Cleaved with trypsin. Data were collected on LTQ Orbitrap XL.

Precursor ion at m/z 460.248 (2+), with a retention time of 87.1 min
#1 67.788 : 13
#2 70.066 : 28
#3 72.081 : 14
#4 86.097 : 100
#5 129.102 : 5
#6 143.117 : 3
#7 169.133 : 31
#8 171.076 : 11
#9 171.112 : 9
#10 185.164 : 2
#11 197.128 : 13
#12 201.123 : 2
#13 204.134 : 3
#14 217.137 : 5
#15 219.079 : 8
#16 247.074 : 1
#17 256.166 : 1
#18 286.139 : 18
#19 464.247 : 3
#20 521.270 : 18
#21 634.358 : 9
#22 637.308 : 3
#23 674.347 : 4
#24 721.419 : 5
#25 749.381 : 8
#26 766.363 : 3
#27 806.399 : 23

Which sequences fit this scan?
#1 LGDLGPYGK (confidence 99%)

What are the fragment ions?
70.066: immonium P, 86.097: immonium L/I, 129.102: y1-H2O, 143.117: a2, 171.112: b2, 204.134: y2, 286.139: b3, 464.247: y4, 521.270: y5, 634.358: y6, 749.381: y7, 806.399: y8

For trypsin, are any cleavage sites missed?
No site was missed.

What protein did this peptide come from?
methylmalonate-semialdehyde dehydrogenase (CoA acylating) (mmsA-II, Q88E01), residues 467 to 475.